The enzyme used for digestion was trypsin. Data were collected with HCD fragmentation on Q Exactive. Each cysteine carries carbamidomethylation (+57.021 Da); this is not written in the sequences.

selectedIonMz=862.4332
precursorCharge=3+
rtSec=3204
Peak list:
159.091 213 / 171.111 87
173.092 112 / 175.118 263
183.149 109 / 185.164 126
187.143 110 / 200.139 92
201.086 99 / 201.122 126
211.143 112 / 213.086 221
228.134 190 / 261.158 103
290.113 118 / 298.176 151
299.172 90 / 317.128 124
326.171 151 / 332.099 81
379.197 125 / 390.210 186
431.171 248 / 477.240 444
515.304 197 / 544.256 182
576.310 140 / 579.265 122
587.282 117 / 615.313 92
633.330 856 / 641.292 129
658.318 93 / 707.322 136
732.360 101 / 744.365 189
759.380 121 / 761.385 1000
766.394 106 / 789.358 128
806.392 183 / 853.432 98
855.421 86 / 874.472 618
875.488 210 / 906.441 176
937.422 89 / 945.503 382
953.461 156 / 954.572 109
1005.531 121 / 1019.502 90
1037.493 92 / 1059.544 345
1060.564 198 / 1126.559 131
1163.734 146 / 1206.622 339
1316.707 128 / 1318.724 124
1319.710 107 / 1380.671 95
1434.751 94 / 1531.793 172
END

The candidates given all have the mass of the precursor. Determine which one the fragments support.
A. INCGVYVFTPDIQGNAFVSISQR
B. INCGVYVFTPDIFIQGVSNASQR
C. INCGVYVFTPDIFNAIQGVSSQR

Candidate C. Matched fragment ions of the b and y series: 12 for A, 14 for B and 19 for C.

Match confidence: very high
Annotated peaks:
- y1, 175.118
- a2, 200.139
- int PD, 213.086
- b2, 228.134
- int IF, 261.158
- int NAI, 299.172
- int CGV, 317.128
- int PDI, 326.171
- y3, 390.210
- int NCGV, 431.171
- y4, 477.240
- b5, 544.256
- y5, 576.310
- int PDIFN, 587.282
- y6-H2O, 615.313
- y6, 633.330
- int PDIFNA, 658.318
- b6, 707.322
- y7-NH3, 744.365
- y7, 761.385
- y14^2, 766.394
- b7-NH3, 789.358
- b7, 806.392
- y8, 874.472
- y9, 945.503
- b8, 953.461
- b9-NH3, 1037.493
- y10, 1059.544
- y11, 1206.622
- y12, 1319.710
- y13, 1434.751
- y14, 1531.793